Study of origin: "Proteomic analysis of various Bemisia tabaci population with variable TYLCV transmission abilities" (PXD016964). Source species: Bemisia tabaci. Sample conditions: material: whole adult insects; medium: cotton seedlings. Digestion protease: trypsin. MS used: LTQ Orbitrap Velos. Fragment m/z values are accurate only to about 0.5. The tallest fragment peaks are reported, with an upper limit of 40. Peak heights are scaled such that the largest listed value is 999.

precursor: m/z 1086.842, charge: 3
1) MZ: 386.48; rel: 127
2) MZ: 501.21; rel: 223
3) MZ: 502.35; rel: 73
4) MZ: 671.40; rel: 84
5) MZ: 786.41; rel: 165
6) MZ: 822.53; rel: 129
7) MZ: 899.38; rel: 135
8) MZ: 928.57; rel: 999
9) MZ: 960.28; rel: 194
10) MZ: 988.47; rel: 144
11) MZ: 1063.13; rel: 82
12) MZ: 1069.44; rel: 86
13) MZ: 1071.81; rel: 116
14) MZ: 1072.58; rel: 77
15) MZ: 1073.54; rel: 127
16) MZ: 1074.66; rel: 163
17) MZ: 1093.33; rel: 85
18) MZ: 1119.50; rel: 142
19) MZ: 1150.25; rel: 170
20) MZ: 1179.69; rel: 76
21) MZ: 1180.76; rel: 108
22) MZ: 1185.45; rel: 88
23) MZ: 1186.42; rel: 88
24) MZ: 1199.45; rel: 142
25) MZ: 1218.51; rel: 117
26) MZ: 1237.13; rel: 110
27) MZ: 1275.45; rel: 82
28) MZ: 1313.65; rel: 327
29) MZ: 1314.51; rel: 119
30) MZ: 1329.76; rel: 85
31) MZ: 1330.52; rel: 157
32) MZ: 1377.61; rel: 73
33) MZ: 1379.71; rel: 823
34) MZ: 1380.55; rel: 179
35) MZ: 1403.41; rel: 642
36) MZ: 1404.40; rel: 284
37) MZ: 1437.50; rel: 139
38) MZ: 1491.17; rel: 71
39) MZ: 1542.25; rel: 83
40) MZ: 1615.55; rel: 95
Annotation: 501.21 y4 | 502.35 y4 13C | 671.40 y6 | 786.41 y7 | 822.53 y14^2+ | 899.38 y8 | 928.57 y16^2+ | 960.28 b9 | 1150.25 y20^2+ | 1180.76 b21^2+ | 1199.45 y21^2+ | 1218.51 b11 | 1237.13 b22^2+ | 1275.45 b12 | 1313.65 y23^2+ | 1330.52 b24^2+ | 1379.71 b25^2+ | 1403.41 b13 | 1404.40 b13 13C | 1437.50 b26^2+ | 1615.55 b15
Best hit: ALGYDLPMVEEGQPDPEFEEILDAVDPNR
Est. probability: 90%
Other contenders: -
Modifications: none
Chemical formula: C143H216N34O51S
Monoisotopic mass: 3257.5074 Da
Explained intensity: 72%
Backbone bonds with an ion: 13 of 28
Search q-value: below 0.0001
Organism: Bemisia tabaci
Measured neutral mass: 3257.504 Da
Residues the ladder does not order: A1-L6, P7-M8, P14-D15, P16-I21, P27-R29